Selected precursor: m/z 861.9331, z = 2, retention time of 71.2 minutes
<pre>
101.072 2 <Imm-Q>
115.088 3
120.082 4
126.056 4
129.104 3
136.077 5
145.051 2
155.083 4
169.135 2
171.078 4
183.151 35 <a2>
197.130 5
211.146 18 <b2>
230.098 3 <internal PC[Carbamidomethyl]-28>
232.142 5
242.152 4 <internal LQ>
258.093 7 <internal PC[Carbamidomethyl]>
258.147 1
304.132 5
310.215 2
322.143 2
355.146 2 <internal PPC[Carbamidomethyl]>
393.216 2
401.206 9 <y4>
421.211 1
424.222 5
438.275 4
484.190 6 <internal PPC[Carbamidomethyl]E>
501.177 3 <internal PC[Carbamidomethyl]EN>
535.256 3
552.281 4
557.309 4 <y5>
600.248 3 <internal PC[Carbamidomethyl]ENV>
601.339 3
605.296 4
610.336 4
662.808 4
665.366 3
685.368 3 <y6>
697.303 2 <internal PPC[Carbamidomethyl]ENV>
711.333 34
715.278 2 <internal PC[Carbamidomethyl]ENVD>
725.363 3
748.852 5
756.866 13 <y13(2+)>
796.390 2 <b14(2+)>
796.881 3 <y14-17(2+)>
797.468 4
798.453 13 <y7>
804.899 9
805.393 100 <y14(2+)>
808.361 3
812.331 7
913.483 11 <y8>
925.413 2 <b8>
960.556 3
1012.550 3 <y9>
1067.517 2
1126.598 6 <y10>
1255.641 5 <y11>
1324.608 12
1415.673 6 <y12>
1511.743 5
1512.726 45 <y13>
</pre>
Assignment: LPPC[Carbamidomethyl]ENVDLQRPN[Deamidated]GL, firm
Calculated monoisotopic mass: 1721.8407 Da
Precursor mass error: +6.4 ppm
Protein match: Microfibrillar-associated protein 5 (MFAP5, Q13361)
Precursor neutral mass: 1721.852 Da

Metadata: Taxon: Homo sapiens. Sample conditions: material: cell-derived extracellular matrix. Fragmentation type: HCD.